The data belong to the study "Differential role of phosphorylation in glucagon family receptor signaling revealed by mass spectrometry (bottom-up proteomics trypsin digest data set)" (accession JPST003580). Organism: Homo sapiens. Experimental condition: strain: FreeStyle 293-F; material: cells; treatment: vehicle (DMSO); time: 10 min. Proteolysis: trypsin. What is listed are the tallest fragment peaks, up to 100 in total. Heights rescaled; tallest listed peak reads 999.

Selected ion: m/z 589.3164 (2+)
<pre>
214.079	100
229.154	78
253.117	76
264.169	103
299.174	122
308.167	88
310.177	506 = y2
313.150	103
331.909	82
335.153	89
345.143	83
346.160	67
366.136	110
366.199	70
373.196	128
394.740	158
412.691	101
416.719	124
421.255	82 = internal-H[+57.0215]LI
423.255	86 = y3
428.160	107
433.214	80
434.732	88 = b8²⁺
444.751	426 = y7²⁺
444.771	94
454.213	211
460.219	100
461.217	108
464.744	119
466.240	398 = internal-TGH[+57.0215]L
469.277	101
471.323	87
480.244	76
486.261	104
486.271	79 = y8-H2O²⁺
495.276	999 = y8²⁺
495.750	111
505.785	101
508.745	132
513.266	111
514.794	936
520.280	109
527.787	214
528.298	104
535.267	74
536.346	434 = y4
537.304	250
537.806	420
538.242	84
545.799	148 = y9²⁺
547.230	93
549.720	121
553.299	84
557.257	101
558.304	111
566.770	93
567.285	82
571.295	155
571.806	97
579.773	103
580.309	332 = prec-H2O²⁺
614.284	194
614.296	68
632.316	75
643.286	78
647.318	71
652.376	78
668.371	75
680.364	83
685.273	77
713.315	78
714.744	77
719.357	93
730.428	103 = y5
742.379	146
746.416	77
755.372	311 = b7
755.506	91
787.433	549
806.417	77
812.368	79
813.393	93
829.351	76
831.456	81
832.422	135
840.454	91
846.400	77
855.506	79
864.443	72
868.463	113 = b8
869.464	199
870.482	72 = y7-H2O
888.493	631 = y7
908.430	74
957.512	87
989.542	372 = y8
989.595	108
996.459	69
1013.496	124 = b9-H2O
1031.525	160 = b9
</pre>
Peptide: STTTGH[+57.0215]LIYK 70%
Neutral mass: 1176.618 Da